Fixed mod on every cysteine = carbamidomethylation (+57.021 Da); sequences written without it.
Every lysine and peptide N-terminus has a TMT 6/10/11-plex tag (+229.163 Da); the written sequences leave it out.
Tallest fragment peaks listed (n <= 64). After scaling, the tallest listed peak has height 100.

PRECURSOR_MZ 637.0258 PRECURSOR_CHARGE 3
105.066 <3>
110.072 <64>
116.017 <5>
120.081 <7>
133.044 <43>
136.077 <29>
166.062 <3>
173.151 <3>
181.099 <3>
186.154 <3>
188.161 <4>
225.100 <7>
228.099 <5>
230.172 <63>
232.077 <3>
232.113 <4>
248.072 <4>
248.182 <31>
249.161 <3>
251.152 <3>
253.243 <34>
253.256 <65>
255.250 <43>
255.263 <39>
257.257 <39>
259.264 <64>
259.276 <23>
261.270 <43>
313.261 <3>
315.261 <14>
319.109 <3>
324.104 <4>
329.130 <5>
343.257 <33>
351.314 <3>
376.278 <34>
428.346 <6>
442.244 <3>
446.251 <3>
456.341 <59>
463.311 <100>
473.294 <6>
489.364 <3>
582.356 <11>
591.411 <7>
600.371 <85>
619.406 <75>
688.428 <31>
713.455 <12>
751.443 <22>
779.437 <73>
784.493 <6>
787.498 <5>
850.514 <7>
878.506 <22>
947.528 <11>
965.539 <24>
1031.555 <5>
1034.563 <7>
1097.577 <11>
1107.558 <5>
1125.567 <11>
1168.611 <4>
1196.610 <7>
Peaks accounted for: 110.072 imm. H, 133.044 imm. C(cam), 136.077 imm. Y, 225.100 int. HS, 230.172 tag ion, 232.077 int. CA, 248.072 int. SC, 251.152 int. IH, 315.261 a1, 319.109 int. SCA, 324.104 int. YC, 343.257 b1, 376.278 y1, 428.346 a2, 456.341 b2, 463.311 y2, 582.356 y3-H2O, 591.411 a3, 600.371 y3, 619.406 b3, 713.455 y4, 751.443 a4, 779.437 b4, 784.493 y5, 850.514 a5, 878.506 b5, 947.528 b6-H2O, 965.539 b6, 1031.555 y7, 1097.577 a7, 1107.558 b7-H2O, 1125.567 b7, 1168.611 a8, 1196.610 b8
Matches:
1. LLYCVSCAIHSK (99%)
PTMs: only the fixed ones
Precursor error: +9.9 ppm
Matched intensity: 64%
Cleavages seen: 11 of 11
Protein's organism: Mytilus galloprovincialis
Stretches of unproven order: none

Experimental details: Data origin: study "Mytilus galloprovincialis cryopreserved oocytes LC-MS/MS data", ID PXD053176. Biological source: Mytilus galloprovincialis. Sample conditions: material: oocytes; multiplexed conditions: seawater control, DMSO 1.5 M, ethylene glycol 1.5 M, each cryoprotectant with flash freezing or monitored slow freezing; fraction: 8. Cleaved with trypsin. Which instrument? LTQ Orbitrap Elite.